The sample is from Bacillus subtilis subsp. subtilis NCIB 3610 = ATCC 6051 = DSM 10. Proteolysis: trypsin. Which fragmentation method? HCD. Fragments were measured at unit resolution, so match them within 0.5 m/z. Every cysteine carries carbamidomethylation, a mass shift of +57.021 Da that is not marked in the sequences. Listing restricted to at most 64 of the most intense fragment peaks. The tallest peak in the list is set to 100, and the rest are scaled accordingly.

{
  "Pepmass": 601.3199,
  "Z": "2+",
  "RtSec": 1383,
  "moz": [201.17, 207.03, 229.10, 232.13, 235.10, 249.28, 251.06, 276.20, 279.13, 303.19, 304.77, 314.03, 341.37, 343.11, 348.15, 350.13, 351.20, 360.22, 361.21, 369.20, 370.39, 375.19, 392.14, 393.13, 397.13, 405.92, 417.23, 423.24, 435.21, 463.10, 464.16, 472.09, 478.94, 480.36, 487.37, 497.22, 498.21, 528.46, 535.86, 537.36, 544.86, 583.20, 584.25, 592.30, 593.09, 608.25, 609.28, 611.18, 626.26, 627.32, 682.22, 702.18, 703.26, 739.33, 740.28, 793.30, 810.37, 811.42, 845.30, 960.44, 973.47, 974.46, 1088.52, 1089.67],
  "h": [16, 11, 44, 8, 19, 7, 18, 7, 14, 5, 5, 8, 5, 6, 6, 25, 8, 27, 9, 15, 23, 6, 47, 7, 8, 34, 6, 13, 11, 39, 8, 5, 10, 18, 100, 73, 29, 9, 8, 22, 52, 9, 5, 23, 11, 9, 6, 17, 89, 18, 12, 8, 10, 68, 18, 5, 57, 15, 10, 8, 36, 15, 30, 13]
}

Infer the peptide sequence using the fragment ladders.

Converting the precursor at m/z 601.3199 (2+) to neutral mass gives 1200.625 Da.

Beginning at water plus a proton (19.018), read the y ions from the C-terminus:
y2 303.19: +284.17 = a gap consistent with F + H, or H + M(+15.99), or K/Q + R
y3 360.22: +57.03 = G
y4 497.22: +137.00 = H
y5 626.26: +129.04 = E
y6 739.33: +113.07 = L/I
y7 810.37: +71.04 = A
y8 973.47: +163.10 = Y
y9 1088.52: +115.05 = D
Gap between the last y ion and the whole peptide (MH+): 113.11 = L/I

We read the b series from the N-terminus, starting from a proton (1.007):
b2 229.10: +228.09 = a gap consistent with D + L/I, or E + V, or M + P, or N + N
b3 392.14: +163.04 = Y
b4 463.10: +70.96 = A

That gives LDYALEHG{284.17}; these steps do not settle the rest. L is written for L/I.

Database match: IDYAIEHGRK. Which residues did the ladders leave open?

RK accounts for the 284.17 gap (calc. 284.196).
Calculated mass 1200.625 Da; observed 1200.625 Da.

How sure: 99%
Identified fragments: y8^2 (487.37), y5 (626.26), y4 (497.22), y6 (739.33), y7 (810.37), y9^2 (544.86), b3 (392.14), b2 (229.10), b4 (463.10), y8 (973.47), y7^2 (405.92), y9 (1088.52), y4 iso1 (498.21), y3 (360.22), y6^2 (370.39), precursor-H2O^2 (592.30), y5 iso1 (627.32), y6 iso1 (740.28), a2 (201.17), y7 iso1 (811.42), y8 iso1 (974.46), y9 iso1 (1089.67), a4 (435.21), y5-H2O (608.25), b9^2 (528.46), y3 iso1 (361.21), y9-H2O^2 (535.86), b4 iso1 (464.16), b3 iso1 (393.13), y3-NH3 (343.11), y7-NH3 (793.30), y5-H2O^2 (304.77), y2 (303.19)